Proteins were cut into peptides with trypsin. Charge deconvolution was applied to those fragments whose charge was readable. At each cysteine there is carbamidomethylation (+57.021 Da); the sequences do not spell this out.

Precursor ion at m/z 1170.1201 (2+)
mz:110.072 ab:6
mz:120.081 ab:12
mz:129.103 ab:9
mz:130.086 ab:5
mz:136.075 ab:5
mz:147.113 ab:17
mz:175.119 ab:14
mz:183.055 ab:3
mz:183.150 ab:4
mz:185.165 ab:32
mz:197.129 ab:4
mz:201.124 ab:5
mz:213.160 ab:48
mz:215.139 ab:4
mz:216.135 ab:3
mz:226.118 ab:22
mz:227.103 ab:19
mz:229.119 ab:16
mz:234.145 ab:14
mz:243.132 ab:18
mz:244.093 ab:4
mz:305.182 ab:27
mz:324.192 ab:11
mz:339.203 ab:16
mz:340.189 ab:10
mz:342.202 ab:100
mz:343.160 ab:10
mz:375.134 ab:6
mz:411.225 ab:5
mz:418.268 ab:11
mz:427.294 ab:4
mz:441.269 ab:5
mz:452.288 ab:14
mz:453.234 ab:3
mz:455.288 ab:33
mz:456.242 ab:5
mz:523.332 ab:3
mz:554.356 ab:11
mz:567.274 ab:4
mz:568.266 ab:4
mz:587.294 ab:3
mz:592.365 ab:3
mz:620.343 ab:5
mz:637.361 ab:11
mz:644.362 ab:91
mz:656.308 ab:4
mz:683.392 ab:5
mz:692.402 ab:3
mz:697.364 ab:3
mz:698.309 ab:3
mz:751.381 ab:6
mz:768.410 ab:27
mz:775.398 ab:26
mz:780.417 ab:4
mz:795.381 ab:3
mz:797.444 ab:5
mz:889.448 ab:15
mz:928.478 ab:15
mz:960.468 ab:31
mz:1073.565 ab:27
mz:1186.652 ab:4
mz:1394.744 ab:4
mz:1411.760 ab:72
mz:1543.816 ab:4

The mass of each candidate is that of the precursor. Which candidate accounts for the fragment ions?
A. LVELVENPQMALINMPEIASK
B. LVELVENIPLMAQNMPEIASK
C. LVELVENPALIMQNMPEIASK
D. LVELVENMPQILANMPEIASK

D fits best.

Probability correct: 99%
Peak labels: 147.113 [y(1)] | 234.145 [y(2)] | 305.182 [y(3)] | 418.268 [y(4)] | 644.362 [y(6)] | 775.398 [y(7)] | 889.448 [y(8)] | 1073.565 [y(10)] | 1186.652 [y(11)] | 1411.760 [y(13)] | 213.160 [b(2)] | 342.202 [b(3)] | 455.288 [b(4)] | 554.356 [b(5)] | 683.392 [b(6)] | 797.444 [b(7)] | 928.478 [b(8)] | 129.103 [y(1)-H2O] | 130.086 [y(1)-NH3] | 216.135 [y(2)-H2O] | 1394.744 [y(13)-NH3] | 324.192 [b(3)-H2O] | 780.417 [b(7)-NH3] | 185.165 [a(2)] | 427.294 [a(4)] | 201.124 [internal VE-CO] | 215.139 [internal EL-CO] | 226.118 [internal PQ] | 227.103 [internal PE] | 229.119 [internal VE] | 243.132 [internal EL] | 244.093 [internal EN] | 339.203 [internal PQI] | 340.189 [internal PEI] | 343.160 [internal VEN] | 375.134 [internal ENM] | 411.225 [internal PEIA] | 441.269 [internal VELV] | 452.288 [internal PQIL]